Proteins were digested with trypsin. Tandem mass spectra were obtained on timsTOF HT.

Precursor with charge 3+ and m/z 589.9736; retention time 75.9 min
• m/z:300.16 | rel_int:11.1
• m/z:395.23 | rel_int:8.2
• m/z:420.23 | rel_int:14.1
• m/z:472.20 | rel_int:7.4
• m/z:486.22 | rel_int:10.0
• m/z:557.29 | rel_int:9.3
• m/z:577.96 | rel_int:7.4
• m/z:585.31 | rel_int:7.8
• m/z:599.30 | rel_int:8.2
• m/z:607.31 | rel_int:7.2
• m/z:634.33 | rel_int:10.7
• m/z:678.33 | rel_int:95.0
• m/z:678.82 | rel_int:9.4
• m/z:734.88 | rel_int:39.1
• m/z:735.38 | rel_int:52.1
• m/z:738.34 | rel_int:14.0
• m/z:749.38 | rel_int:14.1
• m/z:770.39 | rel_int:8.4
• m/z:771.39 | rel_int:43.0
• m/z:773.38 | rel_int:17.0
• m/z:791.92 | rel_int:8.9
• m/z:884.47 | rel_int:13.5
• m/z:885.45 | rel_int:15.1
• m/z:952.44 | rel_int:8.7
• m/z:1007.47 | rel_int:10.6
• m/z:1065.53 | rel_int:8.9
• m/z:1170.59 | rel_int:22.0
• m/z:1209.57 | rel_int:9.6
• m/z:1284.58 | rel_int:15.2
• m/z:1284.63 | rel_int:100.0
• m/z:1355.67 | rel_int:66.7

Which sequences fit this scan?
EGLLADADVLHVDAMAK
Chance of being right: 0.99

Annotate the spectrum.
- y4, 420.23
- y6, 634.33
- y7, 771.39
- y8, 884.47
- y11²⁺, 585.31
- y12, 1284.63
- y13, 1355.67
- y13²⁺, 678.33
- y14²⁺, 734.88
- b3, 300.16
- b6, 599.30
- b4-H2O, 395.23
- y14²⁺ iso1, 735.38

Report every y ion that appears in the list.
y4, y6, y7, y8, y11, y12, y13 and y14.

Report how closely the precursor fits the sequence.
Since the calculated m/z is 589.9697, the error works out to +6.6 ppm.

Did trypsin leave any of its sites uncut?
Missed cleavages: none.

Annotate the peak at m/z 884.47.
m/z 884.47 corresponds to y8, i.e. the last 8 residues (LHVDAMAK), charge 1+.